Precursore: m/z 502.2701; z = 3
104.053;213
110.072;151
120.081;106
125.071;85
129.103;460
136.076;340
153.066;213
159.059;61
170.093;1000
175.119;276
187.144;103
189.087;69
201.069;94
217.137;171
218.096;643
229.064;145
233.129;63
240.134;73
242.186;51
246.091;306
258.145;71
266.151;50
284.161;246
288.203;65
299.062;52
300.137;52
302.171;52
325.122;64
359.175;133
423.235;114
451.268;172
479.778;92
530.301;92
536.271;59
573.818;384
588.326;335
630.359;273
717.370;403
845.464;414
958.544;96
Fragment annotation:
218.096	a2
845.464	y6
717.370	y5
573.818	y9(2+)
136.076	Imm-Y
588.326	y4
246.091	b2
175.119	y1
630.359	y10(2+)
284.161	int LST-18
104.053	Imm-M
451.268	y3
110.072	Imm-H
229.064	b2-17
359.175	b3
423.235	y6(2+)
958.544	y7
530.301	y8(2+)
479.778	y7(2+)
240.134	int KE-18
258.145	int KE
189.087	int ST
288.203	y2
302.171	int LST
242.186	int IK
Shortlist: {"NMLSTIKEHYLR": "99%"}
Mods: none | Molecular formula: C66H109N19O19S | Monoisotopic mass: 1503.7868 Da | Cleavages seen: 10 of 11 | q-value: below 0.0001 | Protein match: Large ribosomal subunit protein uL29m (LtaPh_0402500, A0A640K7U3) | Protein positions: 59-70 | Protein's organism: Leishmania tarentolae | Precursor neutral mass: 1503.788 Da

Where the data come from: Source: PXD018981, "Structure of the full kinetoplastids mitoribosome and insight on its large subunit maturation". The study covers Leishmania tarentolae and Trypanosoma cruzi cruzi. Protease for the digest: trypsin. The instrument used was Q Exactive.